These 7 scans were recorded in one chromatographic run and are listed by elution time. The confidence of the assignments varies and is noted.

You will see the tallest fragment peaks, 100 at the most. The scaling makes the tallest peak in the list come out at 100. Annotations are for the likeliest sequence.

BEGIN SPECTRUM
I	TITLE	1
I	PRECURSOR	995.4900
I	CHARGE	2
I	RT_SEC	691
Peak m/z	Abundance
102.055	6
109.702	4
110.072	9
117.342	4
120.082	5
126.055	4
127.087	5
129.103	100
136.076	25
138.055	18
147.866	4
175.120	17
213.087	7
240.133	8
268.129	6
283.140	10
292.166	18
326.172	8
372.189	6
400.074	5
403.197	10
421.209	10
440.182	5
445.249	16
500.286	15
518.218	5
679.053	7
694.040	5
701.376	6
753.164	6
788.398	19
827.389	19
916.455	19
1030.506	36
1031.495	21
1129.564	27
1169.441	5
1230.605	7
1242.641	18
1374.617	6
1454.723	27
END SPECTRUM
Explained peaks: 102.055 imm E, 136.076 imm Y, 175.120 y1+, 213.087 internal-PD, 292.166 b2+, 326.172 internal-PDI, 372.189 internal-KEN, 403.197 b3-H2O+, 421.209 b3+, 445.249 y4+, 518.218 b4-NH3+, 701.376 y6+, 788.398 y7+, 916.455 y8+, 1030.506 y9+, 1129.564 y10+, 1242.641 y11+, 1454.723 y13+
ID: YKENPDIVNQSQQAQAR via the M+1 peak (0.60); YKEN[+0.9840]PDIVNQSQQAQAR (0.25)
A deamidated peptide is hard to tell from a heavier isotope of the unmodified one.
Taxon: Homo sapiens
Measured neutral mass: 1988.965 Da (M+1 peak)

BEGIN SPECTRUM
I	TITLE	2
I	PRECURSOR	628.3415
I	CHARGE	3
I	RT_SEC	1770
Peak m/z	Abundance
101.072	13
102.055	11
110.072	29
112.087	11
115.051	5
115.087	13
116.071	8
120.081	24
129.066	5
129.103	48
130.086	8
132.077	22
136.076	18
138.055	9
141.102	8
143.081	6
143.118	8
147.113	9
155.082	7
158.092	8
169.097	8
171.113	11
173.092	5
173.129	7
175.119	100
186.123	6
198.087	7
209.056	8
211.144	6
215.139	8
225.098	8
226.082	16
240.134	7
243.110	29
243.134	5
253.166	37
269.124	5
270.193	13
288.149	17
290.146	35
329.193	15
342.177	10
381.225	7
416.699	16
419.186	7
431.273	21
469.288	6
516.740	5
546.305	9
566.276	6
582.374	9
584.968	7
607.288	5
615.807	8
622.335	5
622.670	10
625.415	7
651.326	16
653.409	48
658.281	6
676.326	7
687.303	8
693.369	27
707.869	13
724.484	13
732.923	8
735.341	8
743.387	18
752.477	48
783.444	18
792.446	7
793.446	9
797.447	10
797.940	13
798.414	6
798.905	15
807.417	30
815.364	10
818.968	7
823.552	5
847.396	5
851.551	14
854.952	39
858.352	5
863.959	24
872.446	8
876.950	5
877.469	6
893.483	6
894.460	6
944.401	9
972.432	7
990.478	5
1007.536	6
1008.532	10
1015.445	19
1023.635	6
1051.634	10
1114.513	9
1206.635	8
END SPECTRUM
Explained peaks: 101.072 imm Q, 102.055 imm E, 112.087 imm R-NH3, 143.118 internal-AV-CO, 158.092 y1-NH3+, 171.113 internal-AV, 175.119 y1+, 253.166 b2-NH3+, 270.193 b2+, 288.149 y4++, 290.146 y2+, 381.225 b3-NH3+, 416.699 y6++, 419.186 y3+, 469.288 b4+, 516.740 y8++, 566.276 y9++, 582.374 b5+, 615.807 y10++, 622.335 prec-H2O+++, 622.670 prec-NH3+++, 625.415 a6+, 651.326 y11++, 653.409 b6+, 687.303 y5-NH3+, 707.869 y12++, 724.484 a7+, 732.923 b13++, 743.387 y13++, 752.477 b7+, 797.447 b14++, 798.414 y14-H2O++, 798.905 y14-NH3++, 807.417 y14++, 815.364 y6-NH3+, 823.552 a8+, 851.551 b8+, 854.952 b15++, 876.950 y15-NH3++, 944.401 y7-NH3+, 1015.445 y8-NH3+, 1023.635 a10+, 1051.634 b10+, 1114.513 y9-NH3+
ID: LRQALAVVAEQEREDR (0.99)
PTMs: none
Formula: C78H135N27O27
Calculated mass: 1882.0021 Da
Taxon: Homo sapiens
Measured neutral mass: 1882.003 Da

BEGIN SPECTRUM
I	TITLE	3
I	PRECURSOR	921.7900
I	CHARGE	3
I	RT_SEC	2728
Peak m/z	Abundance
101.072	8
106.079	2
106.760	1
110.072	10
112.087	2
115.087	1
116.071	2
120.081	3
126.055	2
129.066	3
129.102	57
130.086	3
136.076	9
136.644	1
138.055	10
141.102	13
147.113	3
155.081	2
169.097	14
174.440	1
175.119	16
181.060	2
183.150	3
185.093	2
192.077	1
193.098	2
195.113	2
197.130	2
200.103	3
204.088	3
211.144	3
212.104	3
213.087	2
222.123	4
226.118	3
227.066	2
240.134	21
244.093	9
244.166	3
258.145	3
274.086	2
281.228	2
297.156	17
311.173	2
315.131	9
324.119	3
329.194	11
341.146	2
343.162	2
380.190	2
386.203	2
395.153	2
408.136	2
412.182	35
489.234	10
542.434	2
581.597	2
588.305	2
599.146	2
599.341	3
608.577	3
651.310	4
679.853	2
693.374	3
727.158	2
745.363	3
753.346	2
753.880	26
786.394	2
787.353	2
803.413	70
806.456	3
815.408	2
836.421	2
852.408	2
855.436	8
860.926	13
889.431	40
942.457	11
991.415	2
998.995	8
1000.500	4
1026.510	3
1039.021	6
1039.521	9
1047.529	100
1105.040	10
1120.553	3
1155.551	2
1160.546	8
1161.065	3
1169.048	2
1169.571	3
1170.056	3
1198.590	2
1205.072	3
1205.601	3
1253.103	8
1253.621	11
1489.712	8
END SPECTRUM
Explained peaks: 101.072 imm Q, 112.087 imm R-NH3, 129.066 internal-AG, 136.076 imm Y, 155.081 internal-GP, 169.097 b3-H2O++, 175.119 y1+, 183.150 internal-PL-CO, 185.093 internal-DP-CO, 197.130 internal-VP, 200.103 internal-AQ, 211.144 internal-PL, 212.104 internal-PN, 213.087 internal-DP, 226.118 internal-PQ, 240.134 b2-H2O+, 244.093 internal-QD, 258.145 b2+, 297.156 internal-PAQ, 311.173 internal-VPN, 315.131 internal-AQD, 329.194 y3+, 341.146 internal-QDP, 412.182 internal-PAQD, 489.234 internal-DPLY, 588.305 internal-PLYDV, 651.310 b6-H2O+, 693.374 y6-NH3+, 745.363 y16-NH3++, 753.880 y16++, 803.413 y17++, 852.408 y18-NH3++, 860.926 y18++, 942.457 y19++, 998.995 y20++, 1039.021 y21-NH3++, 1039.521 y21-NH3++ iso1, 1047.529 y21++, 1105.040 y22++, 1120.553 y12-NH3+, 1160.546 y23-NH3++, 1253.103 y25++, 1489.712 y16-NH3+
ID: EKPAQDPLYDVPNASGGQAGGPQRPGR via the M+1 peak (0.80); EKPAQ[+0.9840]DPLYDVPNASGGQAGGPQRPGR (0.10)
A deamidated peptide is hard to tell from a heavier isotope of the unmodified one.
Taxon: Homo sapiens
Measured neutral mass: 2762.348 Da (M+1 peak)

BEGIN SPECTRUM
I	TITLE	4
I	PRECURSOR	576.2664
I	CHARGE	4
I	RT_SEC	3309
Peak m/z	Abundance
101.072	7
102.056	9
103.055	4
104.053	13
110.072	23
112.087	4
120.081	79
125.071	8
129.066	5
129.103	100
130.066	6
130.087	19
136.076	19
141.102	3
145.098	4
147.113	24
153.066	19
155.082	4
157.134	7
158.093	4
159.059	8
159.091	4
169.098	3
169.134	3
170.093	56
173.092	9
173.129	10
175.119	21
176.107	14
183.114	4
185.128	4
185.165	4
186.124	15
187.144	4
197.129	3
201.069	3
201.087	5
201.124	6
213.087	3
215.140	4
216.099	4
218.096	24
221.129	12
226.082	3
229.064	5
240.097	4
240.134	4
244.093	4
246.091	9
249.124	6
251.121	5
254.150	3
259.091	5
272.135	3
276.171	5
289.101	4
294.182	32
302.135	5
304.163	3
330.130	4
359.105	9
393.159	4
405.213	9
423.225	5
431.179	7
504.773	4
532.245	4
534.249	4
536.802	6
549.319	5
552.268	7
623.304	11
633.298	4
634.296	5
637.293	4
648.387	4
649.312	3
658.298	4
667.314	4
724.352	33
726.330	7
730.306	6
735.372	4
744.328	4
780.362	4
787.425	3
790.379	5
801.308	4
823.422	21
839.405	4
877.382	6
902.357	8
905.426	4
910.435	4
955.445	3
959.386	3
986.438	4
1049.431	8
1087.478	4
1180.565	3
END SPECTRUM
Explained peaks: 101.072 imm Q, 102.056 imm E, 104.053 imm M, 112.087 imm R-NH3, 120.081 imm F, 129.103 y1-H2O+, 130.087 y1-NH3+, 147.113 y1+, 218.096 a2+, 229.064 b2-NH3+, 246.091 b2+, 276.171 y2-H2O+, 294.182 y2+, 302.135 internal-TAE, 330.130 internal-AEE, 393.159 b3+, 405.213 y3-H2O+, 423.225 y3+, 431.179 internal-TAEE, 504.773 y9++, 552.268 y4+, 623.304 y5+, 724.352 y6+, 823.422 y7+, 955.445 y17++
ID: NMFTNQDRN[+0.9840]GDGKVTAEEFK (0.70); NMFTN[+0.9840]QDRNGDGKVTAEEFK (0.20); NMFTNQ[+0.9840]DRNGDGKVTAEEFK (0.10)
The site of the modification is ambiguous.
Measured neutral mass: 2301.036 Da

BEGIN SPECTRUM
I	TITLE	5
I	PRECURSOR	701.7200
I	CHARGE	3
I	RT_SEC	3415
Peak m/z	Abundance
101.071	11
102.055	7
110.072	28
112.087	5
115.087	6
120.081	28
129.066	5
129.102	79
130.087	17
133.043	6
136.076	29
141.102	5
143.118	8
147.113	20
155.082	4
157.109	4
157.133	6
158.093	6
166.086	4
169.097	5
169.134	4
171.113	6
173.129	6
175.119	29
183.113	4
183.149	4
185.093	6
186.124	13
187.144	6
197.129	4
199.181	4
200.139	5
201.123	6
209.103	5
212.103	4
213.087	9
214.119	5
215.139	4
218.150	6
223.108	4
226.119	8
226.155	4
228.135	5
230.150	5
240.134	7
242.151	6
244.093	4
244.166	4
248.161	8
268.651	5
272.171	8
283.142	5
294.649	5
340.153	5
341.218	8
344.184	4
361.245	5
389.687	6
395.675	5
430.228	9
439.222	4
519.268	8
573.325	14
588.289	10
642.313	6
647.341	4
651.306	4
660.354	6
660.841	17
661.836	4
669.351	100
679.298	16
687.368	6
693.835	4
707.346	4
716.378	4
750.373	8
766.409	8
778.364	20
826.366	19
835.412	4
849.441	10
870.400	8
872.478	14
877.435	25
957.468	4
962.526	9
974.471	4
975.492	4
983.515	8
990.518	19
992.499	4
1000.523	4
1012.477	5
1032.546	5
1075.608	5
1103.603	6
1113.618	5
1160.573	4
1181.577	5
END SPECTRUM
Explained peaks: 101.071 imm Q, 112.087 imm R-NH3, 129.102 y1-H2O+, 130.087 y1-NH3+, 133.043 imm C(cam), 136.076 imm Y, 147.113 y1+, 230.150 y2-H2O+, 248.161 y2+, 340.153 b5++, 344.184 y6++, 361.245 y3+, 389.687 b6++, 439.222 b7++, 519.268 b4+, 573.325 y5+, 651.306 a5+, 669.351 y6-H2O+, 679.298 b5+, 687.368 y6+, 750.373 a6+, 778.364 b6+, 849.441 a7+, 872.478 y8+, 877.435 b7+, 962.526 a8+, 983.515 y9-NH3+, 990.518 b8+, 1075.608 a9+, 1103.603 b9+, 1113.618 y10+
ID: RAYQC[+57.0215]VVLLQGKNPDITK (0.99)
PTMs: carbamidomethylation on C5
Formula: C92H155N27O27S
Calculated mass: 2102.1306 Da
Taxon: Homo sapiens
Measured neutral mass: 2102.138 Da

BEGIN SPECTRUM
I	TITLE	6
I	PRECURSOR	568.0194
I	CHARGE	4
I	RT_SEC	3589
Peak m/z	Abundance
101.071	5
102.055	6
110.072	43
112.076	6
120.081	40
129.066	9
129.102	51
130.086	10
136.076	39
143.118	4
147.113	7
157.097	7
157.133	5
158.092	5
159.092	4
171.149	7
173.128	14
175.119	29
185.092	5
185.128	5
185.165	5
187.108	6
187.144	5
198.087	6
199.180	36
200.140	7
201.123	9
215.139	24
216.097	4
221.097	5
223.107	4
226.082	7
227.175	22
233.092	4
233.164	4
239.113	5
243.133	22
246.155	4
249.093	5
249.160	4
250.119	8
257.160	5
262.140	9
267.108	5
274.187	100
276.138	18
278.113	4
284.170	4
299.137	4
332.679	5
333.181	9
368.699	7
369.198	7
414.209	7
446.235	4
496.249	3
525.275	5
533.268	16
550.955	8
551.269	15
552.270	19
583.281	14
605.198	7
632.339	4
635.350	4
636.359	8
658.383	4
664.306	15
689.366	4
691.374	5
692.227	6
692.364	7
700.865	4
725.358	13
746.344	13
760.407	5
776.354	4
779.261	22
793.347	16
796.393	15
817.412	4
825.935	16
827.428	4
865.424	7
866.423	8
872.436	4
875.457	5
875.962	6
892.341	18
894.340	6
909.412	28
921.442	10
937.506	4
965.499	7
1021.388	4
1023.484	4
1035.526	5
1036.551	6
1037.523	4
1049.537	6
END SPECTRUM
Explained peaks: 102.055 imm E, 110.072 imm H, 136.076 imm Y, 158.092 y1-NH3+, 175.119 y1+, 185.092 b2-CH4SO+, 221.097 a2+, 249.093 b2+, 257.160 y2-NH3+, 274.187 y2+, 446.235 y4+, 525.275 y9++, 533.268 y5+, 632.339 y11++, 664.306 y6+, 700.865 y12++, 793.347 y7+, 872.436 y15++, 921.442 y8+, 1049.537 y9+
ID: M[+15.9949]TNYDVEHTIKKEMSGDVR (0.99)
PTMs: oxidation on M1
Formula: C94H153N27O34S2
Calculated mass: 2268.0515 Da
Taxon: Homo sapiens
Measured neutral mass: 2268.048 Da

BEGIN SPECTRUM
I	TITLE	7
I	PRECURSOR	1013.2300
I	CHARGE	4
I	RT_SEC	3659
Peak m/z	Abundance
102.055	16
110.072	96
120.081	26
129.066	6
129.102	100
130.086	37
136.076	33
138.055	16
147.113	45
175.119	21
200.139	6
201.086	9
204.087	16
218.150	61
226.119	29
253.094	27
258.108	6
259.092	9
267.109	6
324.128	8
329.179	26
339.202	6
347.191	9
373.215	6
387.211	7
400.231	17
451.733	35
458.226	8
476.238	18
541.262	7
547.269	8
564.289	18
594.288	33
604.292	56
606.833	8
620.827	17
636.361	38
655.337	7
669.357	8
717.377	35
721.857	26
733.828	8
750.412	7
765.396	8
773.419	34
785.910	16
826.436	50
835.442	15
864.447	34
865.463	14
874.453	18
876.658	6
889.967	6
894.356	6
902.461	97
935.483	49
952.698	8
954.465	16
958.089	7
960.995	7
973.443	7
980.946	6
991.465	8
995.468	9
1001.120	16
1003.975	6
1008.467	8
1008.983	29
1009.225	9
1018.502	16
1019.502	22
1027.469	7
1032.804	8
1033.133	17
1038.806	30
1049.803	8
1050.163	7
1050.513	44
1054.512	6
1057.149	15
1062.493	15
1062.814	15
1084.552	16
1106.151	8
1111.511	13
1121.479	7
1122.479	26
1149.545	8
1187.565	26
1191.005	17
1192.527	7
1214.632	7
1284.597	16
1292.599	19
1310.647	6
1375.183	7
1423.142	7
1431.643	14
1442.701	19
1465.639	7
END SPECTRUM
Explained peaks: 102.055 imm E, 110.072 imm H, 120.081 imm F, 129.066 internal-GA, 129.102 y1-H2O+, 130.086 y1-NH3+, 136.076 imm Y, 147.113 y1+, 200.139 y2-H2O+, 201.086 internal-AE, 218.150 y2+, 226.119 b2-H2O+, 253.094 internal-DH, 258.108 internal-GAE, 259.092 internal-EE, 267.109 internal-HE, 324.128 internal-HDA, 329.179 y3-H2O+, 339.202 internal-PQL, 347.191 y3+, 387.211 b6++, 400.231 b3+, 451.733 b7++, 458.226 y4-H2O+, 476.238 y4+, 541.262 internal-PQLSD, 547.269 y5+, 564.289 b9++, 594.288 y11++, 604.292 y6+, 620.827 b10++, 636.361 b5+, 655.337 b11-H2O++, 669.357 internal-PQLSDK, 717.377 y7+, 721.857 b12++, 773.419 b6+, 785.910 b13++, 826.436 b14-H2O++, 835.442 b14++, 864.447 y8+, 902.461 b7+, 935.483 y9+, 960.995 b16++, 980.946 y34++++, 1008.467 prec-H2O++++, 1018.502 b17++, 1038.806 b26+++, 1049.803 y28+++, 1050.513 y10+, 1062.493 b27+++, 1111.511 b28+++, 1187.565 y11+, 1284.597 y12-H2O+, 1292.599 b22++, 1310.647 b11-NH3+, 1423.142 b24-NH3++, 1431.643 b24++, 1442.701 b12+, 1465.639 y13+
ID: KDRVHHEPQLSDKVHNDAQSFDYDHDAFLGAEEAK via the M+1 peak (0.85)
PTMs: none
Formula: C175H258N52O60
Calculated mass: 4047.8736 Da
Taxon: Homo sapiens
Measured neutral mass: 4048.891 Da (M+1 peak)

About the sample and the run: Source species: Homo sapiens. Cells stimulated with interleukin 1-beta, fractionated into cytoplasmic protein fraction, digested for bottom-up proteomics; data-dependent acquisition on a Q Exactive orbitrap, MaxQuant label-free quantification. Conditions of this sample: material: primary fibroblasts; treatment: interleukin 1-beta; extract: cytoplasmic fraction; method: Q Exactive, data-dependent, label-free. The proteins had been digested by trypsin. Acquired with HCD fragmentation.